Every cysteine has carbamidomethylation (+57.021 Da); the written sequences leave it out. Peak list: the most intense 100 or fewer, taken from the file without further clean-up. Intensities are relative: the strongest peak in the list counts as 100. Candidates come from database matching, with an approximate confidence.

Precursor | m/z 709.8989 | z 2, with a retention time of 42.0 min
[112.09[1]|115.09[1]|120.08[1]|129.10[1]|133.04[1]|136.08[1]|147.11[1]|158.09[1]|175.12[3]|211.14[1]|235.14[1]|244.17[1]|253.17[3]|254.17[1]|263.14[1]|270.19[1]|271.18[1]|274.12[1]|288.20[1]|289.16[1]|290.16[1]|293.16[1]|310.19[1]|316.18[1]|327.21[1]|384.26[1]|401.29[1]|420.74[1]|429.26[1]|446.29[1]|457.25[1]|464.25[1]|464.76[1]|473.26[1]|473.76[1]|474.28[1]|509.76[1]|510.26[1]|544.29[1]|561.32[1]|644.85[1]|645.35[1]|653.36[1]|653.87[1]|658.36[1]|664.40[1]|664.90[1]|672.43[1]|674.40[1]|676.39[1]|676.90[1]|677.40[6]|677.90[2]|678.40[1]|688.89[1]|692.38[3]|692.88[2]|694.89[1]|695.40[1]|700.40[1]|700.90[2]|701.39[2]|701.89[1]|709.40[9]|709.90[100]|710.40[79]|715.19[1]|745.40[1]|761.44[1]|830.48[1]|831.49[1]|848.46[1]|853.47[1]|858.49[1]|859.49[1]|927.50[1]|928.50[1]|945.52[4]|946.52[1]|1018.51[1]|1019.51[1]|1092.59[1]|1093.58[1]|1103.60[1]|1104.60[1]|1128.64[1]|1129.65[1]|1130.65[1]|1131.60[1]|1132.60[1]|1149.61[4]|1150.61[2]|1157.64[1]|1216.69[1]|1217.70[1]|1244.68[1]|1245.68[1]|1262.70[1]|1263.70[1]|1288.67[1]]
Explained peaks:
mz,ion
175.12,y1 +R
288.20,y2 +L
401.29,y3 +L
561.32,y4 +C
674.40,y5 +I
761.44,y6 +S
848.46,y7 +S
945.52,y8 +P
473.26,y8^2
1092.59,y9 +F
1149.61,y10 +G
653.36,y11^2 +R
270.19,b2 +LR
327.21,b3 +G
474.28,b4 +F
658.36,b6 +PS
745.40,b7 +S
858.49,b8 +I
1018.51,b9 +C
509.76,b9^2
1131.60,b10 +L
1244.68,b11 +L
158.09,y1-17
271.18,y2-17
384.26,y3-17
544.29,y4-17
927.50,y8-18
464.25,y8-18^2
1288.67,y11-17
644.85,y11-17^2
253.17,b2-17
310.19,b3-17
457.25,b4-17
420.74,b8-18^2
446.29,a4
830.48,a8
1103.60,a10
1216.69,a11
700.90,p-18^2
701.39,p-17^2
709.90,p^2
274.12,int IC
112.09,immonium R-17
120.08,immonium F
133.04,immonium C(cam)
254.17,b2-17 iso1
464.76,y8-18^2 iso1
473.76,y8^2 iso1
510.26,b9^2 iso1
645.35,y11-17^2 iso1
710.40,p^2 iso1
831.49,a8 iso1
859.49,b8 iso1
928.50,y8-18 iso1
946.52,y8 iso1
1019.51,b9 iso1
1104.60,a10 iso1
1132.60,b10 iso1
1150.61,y10 iso1
1217.70,a11 iso1
1245.68,b11 iso1
First choice: LRGFPSSICLLR (prob. 99%)
PTMs: only the fixed ones
Formula: C63H107N19O16S
Precursor error: -2.2 ppm
Cleavages seen: 11 of 11
Neutral mass: 1417.783 Da

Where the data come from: Conditions of this sample: run type: standard. Tandem mass spectra were obtained by HCD. Sample: chemically synthesised peptides.